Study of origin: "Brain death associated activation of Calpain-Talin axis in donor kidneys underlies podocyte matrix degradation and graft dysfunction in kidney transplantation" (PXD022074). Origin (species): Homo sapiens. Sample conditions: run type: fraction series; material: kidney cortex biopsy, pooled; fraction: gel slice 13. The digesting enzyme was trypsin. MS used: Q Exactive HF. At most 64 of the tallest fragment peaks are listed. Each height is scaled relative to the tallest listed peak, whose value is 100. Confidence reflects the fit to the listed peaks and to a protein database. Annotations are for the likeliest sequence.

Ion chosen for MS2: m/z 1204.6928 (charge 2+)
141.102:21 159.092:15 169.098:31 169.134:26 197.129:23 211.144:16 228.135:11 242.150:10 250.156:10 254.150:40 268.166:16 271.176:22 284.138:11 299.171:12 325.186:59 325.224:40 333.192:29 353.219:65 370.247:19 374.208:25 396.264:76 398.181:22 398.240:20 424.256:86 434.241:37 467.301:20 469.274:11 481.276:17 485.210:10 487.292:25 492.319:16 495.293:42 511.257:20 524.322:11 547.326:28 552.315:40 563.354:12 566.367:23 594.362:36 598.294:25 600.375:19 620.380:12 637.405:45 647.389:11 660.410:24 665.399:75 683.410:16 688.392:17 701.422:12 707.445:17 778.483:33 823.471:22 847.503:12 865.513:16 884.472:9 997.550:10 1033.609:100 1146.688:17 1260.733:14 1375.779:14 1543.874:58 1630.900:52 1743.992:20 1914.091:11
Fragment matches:
  333.192 y2
  434.241 y3
  547.326 y4
  660.410 y5
  823.471 y6
  1033.609 y8
  1146.688 y9
  1260.733 y10
  1543.874 y12
  1630.900 y13
  1743.992 y14
  1914.091 y16
  169.098 b2
  268.166 b3
  325.186 b4
  424.256 b5
  495.293 b6
  552.315 b7
  665.399 b8
  778.483 b9
  865.513 b10
  1375.779 b14
  250.156 b3-H2O
  647.389 b8-H2O
  847.503 b10-H2O
  141.102 a2
  396.264 a5
  467.301 a6
  524.322 a7
  637.405 a8
  169.134 int(PV-CO)
  197.129 int(PV)
  211.144 int(LP)
  228.135 int(NL)
  242.150 int(AGL)
  254.150 int(PVG)
  284.138 int(PW)
  353.219 int(PVGV)
  374.208 int(PLY)
  398.181 int(PWN)
  481.276 int(PVGVAG)
  487.292 int(LPLY)
  600.375 int(PLYLL)
  701.422 int(PLYLLT)
  159.092 immonium W
Candidates:
#1 APVGVAGLISPWNLPLYLLTWK: 99%
Modifications: none
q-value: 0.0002
Protein's organism: Homo sapiens
Observed mass: 2407.371 Da